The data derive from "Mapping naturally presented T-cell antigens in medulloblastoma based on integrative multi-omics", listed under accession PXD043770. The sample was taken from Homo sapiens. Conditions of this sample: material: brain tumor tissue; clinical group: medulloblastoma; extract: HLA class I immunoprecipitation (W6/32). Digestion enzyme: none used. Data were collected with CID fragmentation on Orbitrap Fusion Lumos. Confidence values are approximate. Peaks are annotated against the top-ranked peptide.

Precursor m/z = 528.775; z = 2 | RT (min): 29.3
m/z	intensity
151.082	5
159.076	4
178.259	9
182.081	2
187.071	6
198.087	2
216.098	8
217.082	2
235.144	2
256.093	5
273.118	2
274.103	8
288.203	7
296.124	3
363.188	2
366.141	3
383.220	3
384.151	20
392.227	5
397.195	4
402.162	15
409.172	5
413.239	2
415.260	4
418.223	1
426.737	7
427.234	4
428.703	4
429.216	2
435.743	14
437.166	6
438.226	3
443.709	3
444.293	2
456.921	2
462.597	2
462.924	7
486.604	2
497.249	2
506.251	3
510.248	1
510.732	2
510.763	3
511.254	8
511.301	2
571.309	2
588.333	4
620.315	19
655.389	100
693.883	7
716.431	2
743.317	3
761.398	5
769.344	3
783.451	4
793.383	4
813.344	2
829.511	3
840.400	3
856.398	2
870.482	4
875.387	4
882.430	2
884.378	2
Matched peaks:
| m/z | ion |
|---|---|
| 288.203 | y2 +LR |
| 444.293 | y4 +GV |
| 655.389 | y6 +PN |
| 783.451 | y7 +Q |
| 392.227 | y7^2 |
| 870.482 | y8 +S |
| 435.743 | y8^2 |
| 187.071 | b2 +DA |
| 274.103 | b3 +S |
| 402.162 | b4 +Q |
| 769.344 | b8 |
| 882.430 | b9 +L |
| 426.737 | y8-18^2 |
| 427.234 | y8-17^2 |
| 256.093 | b3-18 |
| 384.151 | b4-18 |
| 159.076 | a2 |
| 198.087 | internal SQ-18 |
| 216.098 | internal SQ |
Leading candidate: DASQPNGVLR
Estimated probability: 99%
Other possibilities: n/a
Molecular formula: C43H73N15O16
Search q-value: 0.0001
Protein: Proline-rich basic protein 1 (PROB1, E7EW31)
Protein positions: 708-717